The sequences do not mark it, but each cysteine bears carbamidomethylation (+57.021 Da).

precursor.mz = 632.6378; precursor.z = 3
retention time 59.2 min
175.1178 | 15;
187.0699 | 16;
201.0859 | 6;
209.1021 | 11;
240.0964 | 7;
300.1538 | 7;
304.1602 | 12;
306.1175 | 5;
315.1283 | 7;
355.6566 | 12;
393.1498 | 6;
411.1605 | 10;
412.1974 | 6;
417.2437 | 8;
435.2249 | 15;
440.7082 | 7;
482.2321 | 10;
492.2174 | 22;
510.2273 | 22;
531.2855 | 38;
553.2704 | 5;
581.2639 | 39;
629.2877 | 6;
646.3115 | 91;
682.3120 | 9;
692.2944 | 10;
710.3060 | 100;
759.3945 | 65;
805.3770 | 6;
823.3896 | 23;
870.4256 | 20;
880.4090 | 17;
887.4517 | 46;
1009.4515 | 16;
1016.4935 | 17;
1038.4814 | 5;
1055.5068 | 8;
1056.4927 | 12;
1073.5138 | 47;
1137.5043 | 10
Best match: HADSVAELGEQIDNLQ[Deamidated]R
Posterior probability: 99%
Mods: deamidation on Q16 | Elemental formula: C78H126N24O31 | Monoisotopic mass: 1894.9021 Da | Precursor mass error: -5.5 ppm | Backbone bonds with an ion: 14 of 16 | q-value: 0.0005 | Observed mass: 1894.892 Da
Fragment matches: 175.1178 y1; 187.0699 int. AD; 201.0859 int. AE; 209.1021 b2; 300.1538 int. VAE; 304.1602 y2; 306.1175 b3-H2O; 315.1283 int. GEQ; 355.6566 b7++; 393.1498 b4-H2O; 411.1605 b4; 412.1974 b8++; 417.2437 y3; 435.2249 y7-H2O++; 440.7082 b9++; 482.2321 a5; 492.2174 b5-H2O; 510.2273 b5; 531.2855 y4; 553.2704 a6; 581.2639 b6; 629.2877 y5-NH3; 646.3115 y5; 682.3120 a7; 692.2944 b7-H2O; 710.3060 b7; 759.3945 y6; 805.3770 b8-H2O; 823.3896 b8; 870.4256 y7-NH3; 880.4090 b9; 887.4517 y7; 1009.4515 b10; 1016.4935 y8; 1055.5068 y9-H2O; 1056.4927 y9-NH3; 1073.5138 y9; 1137.5043 b11

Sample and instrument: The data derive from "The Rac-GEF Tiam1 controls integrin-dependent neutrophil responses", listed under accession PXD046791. Sample origin: Mus musculus. The study asks how the Rac-GEF Tiam1 controls neutrophil adhesion, migration and effector responses. Proteins binding nucleotide-free GST-Rac1-G15A were pulled down from fMLP-stimulated wild type and Tiam1 knockout mouse neutrophils and identified by mass spectrometry. Sample conditions: material: neutrophils; treatment: fMLP; bait GST-Rac1-G15A; extract: GST-Rac1-G15A pull-down, high-pH reversed-phase fractions. The proteins were cleaved with trypsin. MS instrument: Orbitrap Fusion Lumos | fragmentation: HCD.